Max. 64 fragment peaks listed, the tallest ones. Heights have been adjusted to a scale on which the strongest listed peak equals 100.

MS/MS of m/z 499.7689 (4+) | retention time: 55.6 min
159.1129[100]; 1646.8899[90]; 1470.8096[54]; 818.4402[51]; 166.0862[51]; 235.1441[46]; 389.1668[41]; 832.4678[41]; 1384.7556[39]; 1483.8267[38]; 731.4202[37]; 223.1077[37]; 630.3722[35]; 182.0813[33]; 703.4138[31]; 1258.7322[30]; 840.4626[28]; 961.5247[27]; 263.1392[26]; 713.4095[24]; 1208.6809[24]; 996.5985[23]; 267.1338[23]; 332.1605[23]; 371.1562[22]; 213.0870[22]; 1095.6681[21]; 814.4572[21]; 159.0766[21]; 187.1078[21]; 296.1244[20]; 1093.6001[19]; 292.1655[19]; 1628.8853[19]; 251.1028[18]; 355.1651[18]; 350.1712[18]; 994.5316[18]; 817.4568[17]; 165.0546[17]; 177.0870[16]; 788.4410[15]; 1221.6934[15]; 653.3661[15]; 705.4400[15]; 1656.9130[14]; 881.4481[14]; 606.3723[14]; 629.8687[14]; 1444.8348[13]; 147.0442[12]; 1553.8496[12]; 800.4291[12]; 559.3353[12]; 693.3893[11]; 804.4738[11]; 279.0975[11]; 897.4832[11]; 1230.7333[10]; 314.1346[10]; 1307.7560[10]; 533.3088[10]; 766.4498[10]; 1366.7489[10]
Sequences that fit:
1) YSVYVYKVLKQVHPDTG (prob. 0.99)
Molecular formula: C94H142N22O26 | Calculated mass: 1995.0466 Da | Error: -0.0 ppm | Cleavages seen: 10 of 16 | Precursor neutral mass: 1995.046 Da | Order taken from the database: Y1-S2, K10-H13, P14-D15, T16-G17
Explained peaks: 159.0766 -> y2-H2O; 177.0870 -> y2; 223.1077 -> a2; 251.1028 -> b2; 296.1244 -> internal PDT-H2O; 314.1346 -> internal PDT; 332.1605 -> b3-H2O; 350.1712 -> b3; 371.1562 -> y4-H2O; 389.1668 -> y4; 881.4481 -> y8; 994.5316 -> y9; 1093.6001 -> y10; 1221.6934 -> y11; 1366.7489 -> y12-H2O; 1384.7556 -> y12; 1483.8267 -> y13; 1628.8853 -> y14-H2O; 1646.8899 -> y14

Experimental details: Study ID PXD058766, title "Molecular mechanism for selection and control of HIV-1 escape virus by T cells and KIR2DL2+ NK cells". The study covers Homo sapiens and Human immunodeficiency virus 1. Experimental condition: strain: CD4.221-C*12:02; material: B lymphoblastoid cells; treatment: HIV-1 NL4-3 PolV472A infection; genotype: virus Pol V472A mutant; time: 3 days post infection; extract: HLA class I peptides (W6/32 immunoprecipitation); fraction: even fraction pool. Enzyme field: none; sample not digested. The mass spectrometer was Q Exactive HF.